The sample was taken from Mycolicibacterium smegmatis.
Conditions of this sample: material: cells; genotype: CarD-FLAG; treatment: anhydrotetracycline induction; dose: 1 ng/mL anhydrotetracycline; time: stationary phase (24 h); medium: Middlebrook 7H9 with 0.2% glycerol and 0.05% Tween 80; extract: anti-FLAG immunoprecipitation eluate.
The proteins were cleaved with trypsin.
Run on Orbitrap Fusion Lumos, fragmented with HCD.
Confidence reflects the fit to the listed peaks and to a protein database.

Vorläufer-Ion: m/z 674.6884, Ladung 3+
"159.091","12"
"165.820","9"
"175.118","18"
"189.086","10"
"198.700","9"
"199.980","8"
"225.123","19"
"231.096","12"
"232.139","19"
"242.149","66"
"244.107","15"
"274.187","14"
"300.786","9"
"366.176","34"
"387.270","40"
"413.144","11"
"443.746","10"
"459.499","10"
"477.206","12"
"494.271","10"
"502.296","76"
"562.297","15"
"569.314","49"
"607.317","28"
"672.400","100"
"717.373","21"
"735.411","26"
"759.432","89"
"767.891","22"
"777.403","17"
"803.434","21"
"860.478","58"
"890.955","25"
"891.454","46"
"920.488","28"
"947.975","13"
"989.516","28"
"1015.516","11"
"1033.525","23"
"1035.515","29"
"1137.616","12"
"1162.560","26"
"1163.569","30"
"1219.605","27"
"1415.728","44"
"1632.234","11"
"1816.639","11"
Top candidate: LQVEHPVTEETSGIDLVR
Chance of being right: 99%
Also possible: none
Modified residues: none; Chemical formula: C87H144N24O31; Calculated mass: 2021.0429 Da; Mass error: +0.2 ppm; Intensity explained: 70%; From protein: Biotin-dependent acyl-coenzyme A carboxylase alpha3 subunit (accA3, I7G6G9)
Explained peaks: 175.118 y1 +R | 274.187 y2 +V | 387.270 y3 +L | 502.296 y4 +D | 672.400 y6 +GI | 759.432 y7 +S | 860.478 y8 +T | 989.516 y9 +E | 1219.605 y11 +TE | 1415.728 y13 +PV | 890.955 y16(2+) +VEH | 242.149 b2 +LQ | 607.317 b5 +VEH | 803.434 b7 +PV | 1033.525 b9 +TE | 1162.560 b10 +E | 767.891 y14-H2O(2+) | 225.123 b2-NH3 | 1015.516 b9-H2O | 189.086 internal TS | 231.096 internal TE | 366.176 internal VEH | 891.454 y16(2+) M+1 | 1163.569 b10 M+1